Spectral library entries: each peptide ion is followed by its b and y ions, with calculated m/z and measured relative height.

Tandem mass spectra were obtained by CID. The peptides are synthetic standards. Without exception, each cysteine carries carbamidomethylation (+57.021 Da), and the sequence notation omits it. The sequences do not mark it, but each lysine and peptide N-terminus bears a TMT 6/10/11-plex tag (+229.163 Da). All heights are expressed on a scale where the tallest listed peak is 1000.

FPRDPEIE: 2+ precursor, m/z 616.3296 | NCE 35
[261.145,73] y2
[373.213,756] b4^2
[377.239,195] b1
[421.740,24] b5^2
[486.261,1000] b6^2
[487.240,342] y4
[542.803,537] b7^2
[602.267,98] y5
[630.393,49] b3
[745.419,488] b4
[855.421,342] y7
[971.515,49] b6
[1084.599,24] b7

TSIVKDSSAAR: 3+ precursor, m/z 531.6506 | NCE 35
[175.119,90] y1
[317.193,10] y3
[331.218,30] b1
[418.250,40] b2
[482.275,30] y7^2
[491.257,460] y5
[494.334,50] b5^2
[551.847,1000] b6^2
[588.351,50] y9^2
[595.363,60] b7^2
[606.284,30] y6
[630.402,90] b4
[631.867,150] y10^2
[638.879,150] b8^2
[674.398,360] b9^2
[709.916,520] b10^2

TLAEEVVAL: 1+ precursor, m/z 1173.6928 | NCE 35
[444.302,30] b2
[515.339,40] b3
[644.382,100] b4
[773.424,350] b5
[843.482,10] y8
[872.493,650] b6
[971.561,1000] b7
[1042.598,850] b8

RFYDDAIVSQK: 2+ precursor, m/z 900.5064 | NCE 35
[376.276,120] y1
[386.271,50] b1
[504.334,50] y2
[533.340,10] b2
[555.793,10] b7^2
[591.366,230] y3
[605.327,10] b8^2
[648.843,10] b9^2
[690.435,140] y4
[696.403,40] b3
[707.874,20] y10^2
[712.872,20] b10^2
[803.519,60] y5
[811.430,960] b4
[874.556,1000] y6
[926.457,820] b5
[989.583,840] y7
[997.494,40] b6
[1104.610,40] y8
[1110.578,80] b7
[1209.646,130] b8
[1267.673,40] y9
[1296.679,20] b9
[1414.742,90] y10
[1424.737,60] b10

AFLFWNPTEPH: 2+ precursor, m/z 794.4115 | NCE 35
[253.130,307] y2
[301.207,67] b1
[448.276,93] b2
[483.220,13] y4
[514.235,13] y8^2
[561.360,107] b3
[580.273,187] y5
[644.311,13] y10^2
[694.315,93] y6
[708.428,227] b4
[880.395,40] y7
[894.508,200] b5
[1008.550,653] b6
[1027.463,40] y8
[1105.603,40] b7
[1140.547,27] y9
[1206.651,80] b8
[1287.616,80] y10
[1335.693,1000] b9
[1432.746,133] b10

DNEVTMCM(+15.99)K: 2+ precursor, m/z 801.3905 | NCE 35
[345.197,415] b1
[376.276,268] y1
[459.240,366] b2
[523.311,122] y2
[588.283,1000] b3
[683.342,390] y3
[687.351,878] b4
[788.399,317] b5
[814.382,146] y4
[915.430,634] y5
[919.439,244] b6
[1014.498,463] y6
[1079.470,366] b7
[1143.541,98] y7
[1226.505,73] b8
[1257.584,415] y8

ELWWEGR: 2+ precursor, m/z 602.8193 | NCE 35
[175.119,30] y1
[232.140,600] y2
[359.213,310] b1
[361.183,30] y3
[472.297,310] b2
[547.262,120] y4
[658.376,480] b3
[733.342,220] y5
[844.456,420] b4
[846.426,360] y6
[973.498,1000] b5
[1030.520,150] b6